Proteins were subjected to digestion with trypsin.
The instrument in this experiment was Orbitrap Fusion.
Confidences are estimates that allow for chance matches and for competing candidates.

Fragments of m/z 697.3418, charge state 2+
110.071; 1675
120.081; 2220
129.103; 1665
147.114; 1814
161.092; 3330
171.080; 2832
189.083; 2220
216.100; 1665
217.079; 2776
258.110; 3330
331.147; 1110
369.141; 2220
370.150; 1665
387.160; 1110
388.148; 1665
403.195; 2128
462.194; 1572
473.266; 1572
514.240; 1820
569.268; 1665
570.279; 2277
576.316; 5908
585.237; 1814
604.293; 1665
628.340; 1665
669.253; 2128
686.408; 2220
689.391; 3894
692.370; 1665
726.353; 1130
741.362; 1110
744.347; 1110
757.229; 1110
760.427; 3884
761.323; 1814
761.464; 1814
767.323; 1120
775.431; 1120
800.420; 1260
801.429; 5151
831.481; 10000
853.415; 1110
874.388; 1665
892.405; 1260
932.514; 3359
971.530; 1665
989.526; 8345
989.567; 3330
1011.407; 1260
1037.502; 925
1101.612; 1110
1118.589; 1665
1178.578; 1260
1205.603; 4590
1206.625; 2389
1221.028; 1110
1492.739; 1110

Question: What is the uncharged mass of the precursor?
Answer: The neutral mass is 1392.669 Da, from (m/z − 1.00728) × 2.

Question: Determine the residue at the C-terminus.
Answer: K = lysine.

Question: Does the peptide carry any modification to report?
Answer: Yes; carbamidomethylation on C11.

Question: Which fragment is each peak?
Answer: 147.11 y1; 576.32 y5; 689.39 y6; 760.43 y7; 831.48 y8; 932.51 y9; 989.53 y10; 1118.59 y11; 1205.60 y12; 189.08 b2; 129.10 y1-H2O; 971.53 y10-H2O; 171.08 b2-H2O; 258.11 b3-H2O; 161.09 a2; 217.08 int. SE

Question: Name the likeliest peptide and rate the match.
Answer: STSEGTAALGC(+57.02)LVK
Probability: 90%